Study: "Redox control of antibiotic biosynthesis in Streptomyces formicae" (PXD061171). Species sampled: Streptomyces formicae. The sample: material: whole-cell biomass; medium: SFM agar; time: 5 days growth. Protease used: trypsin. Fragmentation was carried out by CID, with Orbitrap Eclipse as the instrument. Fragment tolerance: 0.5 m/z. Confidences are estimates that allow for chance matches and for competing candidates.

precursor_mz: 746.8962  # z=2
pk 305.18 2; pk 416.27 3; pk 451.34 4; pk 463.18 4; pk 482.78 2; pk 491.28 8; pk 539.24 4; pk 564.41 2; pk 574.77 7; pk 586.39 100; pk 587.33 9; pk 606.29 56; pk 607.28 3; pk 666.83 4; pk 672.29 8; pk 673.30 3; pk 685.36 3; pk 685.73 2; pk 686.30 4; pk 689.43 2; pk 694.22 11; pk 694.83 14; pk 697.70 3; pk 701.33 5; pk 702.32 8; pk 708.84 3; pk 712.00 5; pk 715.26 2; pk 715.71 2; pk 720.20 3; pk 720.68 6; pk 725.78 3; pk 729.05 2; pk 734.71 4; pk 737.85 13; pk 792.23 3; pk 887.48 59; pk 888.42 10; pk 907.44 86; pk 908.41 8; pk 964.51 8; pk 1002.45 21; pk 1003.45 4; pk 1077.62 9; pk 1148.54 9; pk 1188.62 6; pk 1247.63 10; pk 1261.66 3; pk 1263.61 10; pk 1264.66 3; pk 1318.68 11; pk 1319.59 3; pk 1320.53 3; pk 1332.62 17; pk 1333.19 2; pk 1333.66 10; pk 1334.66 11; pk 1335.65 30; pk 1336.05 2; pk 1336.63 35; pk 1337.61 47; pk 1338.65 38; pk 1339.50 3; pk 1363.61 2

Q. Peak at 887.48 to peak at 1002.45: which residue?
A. For a gap of 114.97, the match is aspartate (D), with residue mass 115.03.

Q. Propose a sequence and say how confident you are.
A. [TMTpro]-WDWDGLAVAR, probability 0.99

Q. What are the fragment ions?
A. 416.27 -> y4, 491.28 -> b1, 586.39 -> y6, 587.33 -> y6 M+1, 606.29 -> b2, 607.28 -> b2 M+1, 701.33 -> y7, 737.85 -> p-H2O^2, 887.48 -> y8, 888.42 -> y8 M+1, 907.44 -> b4, 908.41 -> b4 M+1, 964.51 -> b5, 1002.45 -> y9, 1003.45 -> y9 M+1, 1077.62 -> b6, 1148.54 -> b7, 1247.63 -> b8, 1318.68 -> b9, 1319.59 -> b9 M+1

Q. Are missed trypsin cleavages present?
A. None.

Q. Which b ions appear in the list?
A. b1, b2, b4, b5, b6, b7, b8 and b9.

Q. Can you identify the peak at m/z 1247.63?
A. Ion b8 is the peak at m/z 1247.63: the first 8 residues (WDWDGLAV), charge 1+.